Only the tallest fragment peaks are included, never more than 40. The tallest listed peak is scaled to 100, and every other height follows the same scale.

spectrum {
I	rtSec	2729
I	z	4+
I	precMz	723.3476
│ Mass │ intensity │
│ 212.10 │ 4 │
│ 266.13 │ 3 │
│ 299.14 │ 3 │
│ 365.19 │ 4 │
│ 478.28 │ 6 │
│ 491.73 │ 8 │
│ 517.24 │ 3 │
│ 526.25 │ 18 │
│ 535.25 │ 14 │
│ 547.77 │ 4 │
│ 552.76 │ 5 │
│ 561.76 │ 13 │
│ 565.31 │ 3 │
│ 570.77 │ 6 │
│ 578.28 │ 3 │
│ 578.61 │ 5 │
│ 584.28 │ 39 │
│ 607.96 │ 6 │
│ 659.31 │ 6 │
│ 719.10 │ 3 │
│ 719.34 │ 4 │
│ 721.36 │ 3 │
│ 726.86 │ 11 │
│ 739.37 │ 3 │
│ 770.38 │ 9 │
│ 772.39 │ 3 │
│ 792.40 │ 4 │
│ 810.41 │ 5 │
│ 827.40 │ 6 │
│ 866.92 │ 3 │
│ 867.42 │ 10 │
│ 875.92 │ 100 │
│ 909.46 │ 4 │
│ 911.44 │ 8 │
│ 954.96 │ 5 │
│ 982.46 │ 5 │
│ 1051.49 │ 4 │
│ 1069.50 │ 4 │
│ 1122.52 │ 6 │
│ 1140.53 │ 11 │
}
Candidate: AGHVLSSSAGN[Deamidated]SAPNSPMAMLHIGSNPER (99%)
Calculated monoisotopic mass: 2889.3498 Da
Intensity explained: 92%
From protein: Transcription factor EB (TFEB, P19484)
Position in protein: 127-155
Precursor neutral mass: 2889.361 Da
Order not shown by the fragments: A1-H3, G10-N11, P17-L21, G24-R29
Peak assignments: {"y16^2": 875.92, "y16^3": 584.28, "b12-H2O^2": 526.25, "b12^2": 535.25, "b13-H2O^2": 561.76, "b13": 1140.53, "y13^2": 726.86, "y14^2": 770.38, "y17^2": 911.44, "b11^2": 491.73, "b13-H2O": 1122.52, "y17^3": 607.96, "y6": 659.31, "b5": 478.28, "b13^2": 570.77, "y15^2": 827.40, "b11": 982.46, "b9": 810.41, "y18^2": 954.96, "b4": 365.19, "p-NH3^4 iso1": 719.34, "y8": 909.46, "b9-H2O": 792.40, "internal-PN": 212.10, "b12": 1069.50, "b12-H2O": 1051.49, "internal-PNS": 299.14, "b6": 565.31, "y7": 772.39, "b8-H2O": 721.36, "p-NH3^4": 719.10, "b8": 739.37, "y16-H2O^2": 866.92, "b3": 266.13}

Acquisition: In terms of species, the sample is from Homo sapiens. Proteolysis was carried out with trypsin. Fragmentation by HCD.